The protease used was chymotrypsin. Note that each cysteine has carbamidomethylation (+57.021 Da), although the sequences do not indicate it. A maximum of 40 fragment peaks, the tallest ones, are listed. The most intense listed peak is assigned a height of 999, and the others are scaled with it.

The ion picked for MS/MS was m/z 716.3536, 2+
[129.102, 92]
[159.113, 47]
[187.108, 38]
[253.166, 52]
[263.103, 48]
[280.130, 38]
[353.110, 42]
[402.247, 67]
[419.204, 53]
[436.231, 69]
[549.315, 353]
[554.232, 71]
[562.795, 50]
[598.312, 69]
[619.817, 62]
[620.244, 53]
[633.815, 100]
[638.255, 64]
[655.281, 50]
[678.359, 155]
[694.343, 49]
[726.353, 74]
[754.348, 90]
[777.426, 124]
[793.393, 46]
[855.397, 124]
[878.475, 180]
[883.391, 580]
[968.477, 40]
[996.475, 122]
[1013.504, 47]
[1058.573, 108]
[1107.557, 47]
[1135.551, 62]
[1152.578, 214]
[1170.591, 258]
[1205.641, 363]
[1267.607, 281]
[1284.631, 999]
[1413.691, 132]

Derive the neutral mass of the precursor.
1430.693 Da; that is (m/z − 1.00728) times 2.

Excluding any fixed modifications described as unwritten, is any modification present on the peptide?
Yes. To report: cyclisation to pyroglutamate on the N-terminus.

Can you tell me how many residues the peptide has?
It contains 12 residues.

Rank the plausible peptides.
  [Gln->pyro-Glu]-QDGNRTVEIRNF: 99%

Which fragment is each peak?
883.391 (b(8)); 1205.641 (y(10)); 549.315 (y(4)); 1152.578 (b(10)); 878.475 (y(7)); 678.359 (y(5)); 855.397 (a(8)); 777.426 (y(6)); 996.475 (b(9)); 633.815 (b(11)^2); 754.348 (b(7)); 726.353 (a(7)); 554.232 (b(5)); 436.231 (y(3)); 638.255 (b(6)-NH3); 1135.551 (b(10)-NH3); 419.204 (y(3)-NH3); 655.281 (b(6)); 263.103 (y(2)-NH3); 968.477 (a(9)); 280.130 (y(2))

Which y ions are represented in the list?
y2, y3, y4, y5, y6, y7 and y10.

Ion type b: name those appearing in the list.
b5, b6, b7, b8, b9, b10 and b11.

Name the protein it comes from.
Large ribosomal subunit protein uL6 (rpl-9, Q95Y90), residues 104 to 115.